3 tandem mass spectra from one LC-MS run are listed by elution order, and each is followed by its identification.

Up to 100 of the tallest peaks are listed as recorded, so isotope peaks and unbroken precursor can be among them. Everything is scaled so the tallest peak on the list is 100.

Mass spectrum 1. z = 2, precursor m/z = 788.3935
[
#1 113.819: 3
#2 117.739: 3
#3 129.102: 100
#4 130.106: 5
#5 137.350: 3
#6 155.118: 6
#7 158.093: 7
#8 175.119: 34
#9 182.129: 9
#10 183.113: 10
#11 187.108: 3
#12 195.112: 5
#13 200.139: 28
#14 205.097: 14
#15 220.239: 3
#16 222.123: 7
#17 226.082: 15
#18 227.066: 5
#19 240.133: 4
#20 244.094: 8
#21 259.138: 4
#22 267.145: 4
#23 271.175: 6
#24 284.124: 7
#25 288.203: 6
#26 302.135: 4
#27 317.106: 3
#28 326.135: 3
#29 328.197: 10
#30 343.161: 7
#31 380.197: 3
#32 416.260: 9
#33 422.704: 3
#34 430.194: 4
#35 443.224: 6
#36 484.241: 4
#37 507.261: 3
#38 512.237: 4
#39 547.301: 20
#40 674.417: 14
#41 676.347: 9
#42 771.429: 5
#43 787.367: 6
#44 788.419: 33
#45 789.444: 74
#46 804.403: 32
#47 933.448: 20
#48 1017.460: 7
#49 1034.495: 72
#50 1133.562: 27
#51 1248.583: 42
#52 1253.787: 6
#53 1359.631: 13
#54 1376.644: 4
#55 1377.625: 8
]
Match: AKQDVTEQEMQIR [almost certain, 99%]
Precursor mass error: +0.1 ppm | Explained intensity: 51%
Assignments: y1-NH3 158.093 | y1 175.119 | b2-H2O 182.129 | b2-NH3 183.113 | b2 200.139 | internal QD 244.094 | y2-NH3 271.175 | y2 288.203 | b3 328.197 | internal QDV 343.161 | y3 416.260 | b4 443.224 | y4 547.301 | y5 676.347 | y6 804.403 | y7 933.448 | y8-NH3 1017.460 | y8 1034.495 | y9 1133.562 | y10 1248.583 | y11-NH3 1359.631 | y11 1376.644

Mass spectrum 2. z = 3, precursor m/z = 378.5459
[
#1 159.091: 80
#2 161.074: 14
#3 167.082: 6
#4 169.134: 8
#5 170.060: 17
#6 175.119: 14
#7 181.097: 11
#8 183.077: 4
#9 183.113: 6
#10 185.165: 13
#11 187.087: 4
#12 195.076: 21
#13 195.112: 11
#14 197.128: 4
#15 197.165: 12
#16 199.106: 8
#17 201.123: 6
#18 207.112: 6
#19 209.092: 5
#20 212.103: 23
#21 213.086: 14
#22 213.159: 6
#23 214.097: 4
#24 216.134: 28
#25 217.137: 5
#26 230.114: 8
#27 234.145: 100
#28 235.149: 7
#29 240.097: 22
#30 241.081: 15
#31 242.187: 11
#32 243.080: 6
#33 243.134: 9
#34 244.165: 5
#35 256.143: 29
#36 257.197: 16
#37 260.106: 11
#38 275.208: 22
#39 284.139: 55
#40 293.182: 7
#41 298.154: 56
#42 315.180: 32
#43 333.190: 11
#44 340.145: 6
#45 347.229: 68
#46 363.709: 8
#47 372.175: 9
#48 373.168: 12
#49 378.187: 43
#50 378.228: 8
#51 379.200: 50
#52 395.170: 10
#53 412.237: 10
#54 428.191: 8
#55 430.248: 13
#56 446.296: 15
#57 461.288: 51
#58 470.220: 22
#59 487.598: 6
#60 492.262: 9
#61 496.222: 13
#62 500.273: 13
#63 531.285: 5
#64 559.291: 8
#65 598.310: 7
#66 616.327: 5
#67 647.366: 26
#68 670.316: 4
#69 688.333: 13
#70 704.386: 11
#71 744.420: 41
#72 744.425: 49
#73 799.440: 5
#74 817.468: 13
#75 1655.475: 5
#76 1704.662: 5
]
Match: GMKLEEVISK [almost certain, 99%]
Precursor mass error: -0.3 ppm | Explained intensity: 26%
Assignments: a2 161.074 | b4-NH3++ 207.112 | y2-H2O 216.134 | y2-H2O isotope 217.137 | y2 234.145 | y2 isotope 235.149 | y3 347.229 | internal LEE 372.175 | b4-H2O 412.237 | b4 430.248 | y4 446.296 | internal KLEE 500.273 | b5 559.291 | b6-H2O 670.316 | b6 688.333 | y6 704.386 | y7 817.468

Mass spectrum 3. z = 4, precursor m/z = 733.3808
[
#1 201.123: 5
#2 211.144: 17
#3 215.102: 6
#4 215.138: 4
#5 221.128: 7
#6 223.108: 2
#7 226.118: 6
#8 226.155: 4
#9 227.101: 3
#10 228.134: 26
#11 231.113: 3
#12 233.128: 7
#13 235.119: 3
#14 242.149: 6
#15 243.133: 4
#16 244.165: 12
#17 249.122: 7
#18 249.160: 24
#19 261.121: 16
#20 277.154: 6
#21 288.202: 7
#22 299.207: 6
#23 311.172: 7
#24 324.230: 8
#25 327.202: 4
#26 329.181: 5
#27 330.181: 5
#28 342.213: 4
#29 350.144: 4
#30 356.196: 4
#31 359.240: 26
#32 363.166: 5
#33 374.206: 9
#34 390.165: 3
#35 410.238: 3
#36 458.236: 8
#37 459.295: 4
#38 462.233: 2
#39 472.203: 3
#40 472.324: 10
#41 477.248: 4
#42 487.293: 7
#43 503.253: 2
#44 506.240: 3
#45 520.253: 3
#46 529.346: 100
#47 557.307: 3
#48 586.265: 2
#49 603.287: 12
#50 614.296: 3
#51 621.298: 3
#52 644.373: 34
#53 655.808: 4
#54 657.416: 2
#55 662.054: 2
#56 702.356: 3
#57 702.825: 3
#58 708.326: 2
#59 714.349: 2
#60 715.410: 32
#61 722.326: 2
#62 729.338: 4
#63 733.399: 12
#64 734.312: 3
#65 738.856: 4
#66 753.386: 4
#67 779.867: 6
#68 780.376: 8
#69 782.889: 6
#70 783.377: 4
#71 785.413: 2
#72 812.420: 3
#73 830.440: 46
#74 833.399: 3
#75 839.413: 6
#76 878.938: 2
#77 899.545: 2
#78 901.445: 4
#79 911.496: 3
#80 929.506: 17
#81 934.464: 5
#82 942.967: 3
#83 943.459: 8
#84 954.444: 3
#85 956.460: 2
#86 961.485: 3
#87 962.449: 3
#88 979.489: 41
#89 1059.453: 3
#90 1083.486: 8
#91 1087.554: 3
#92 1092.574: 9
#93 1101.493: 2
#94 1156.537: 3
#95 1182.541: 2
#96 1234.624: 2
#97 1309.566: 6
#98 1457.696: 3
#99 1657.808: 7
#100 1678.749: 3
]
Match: AGVVTFNIEDVHPHDVATVVDADGIAIR [highly likely, 90%]
Precursor mass error: +0.2 ppm | Explained intensity: 52%
Assignments: internal VT 201.123 | internal DV 215.102 | internal IE-CO 215.138 | internal TF-CO 221.128 | b3 228.134 | internal TF-H2O 231.113 | internal HP 235.119 | internal GIA 242.149 | internal IE 243.133 | internal TF 249.122 | y2 288.202 | a4 299.207 | b4 327.202 | y3-NH3 342.213 | internal PHD 350.144 | y3 359.240 | internal TFN 363.166 | b5-H2O 410.238 | internal VTFN 462.233 | internal NIED 472.203 | y4 472.324 | internal PHDVA 520.253 | y5 529.346 | b6-H2O 557.307 | internal PHDVAT 621.298 | y6 644.373 | y7 715.410 | b8-NH3 785.413 | y8-H2O 812.420 | y8 830.440 | b17++ 901.445 | y9-H2O 911.496 | y9 929.506 | b18-H2O++ 942.967 | b18-NH3++ 943.459

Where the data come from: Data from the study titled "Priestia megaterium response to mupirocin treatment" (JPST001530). The analysed material came from Priestia megaterium NBRC 15308 = ATCC 14581. Proteomic analysis of Priestia megaterium cells on a Q Exactive mass spectrometer. Recorded for this sample: strain: NBRC 15308 (ATCC 14581). The peptides come from proteins digested with trypsin. The instrument used was Q Exactive.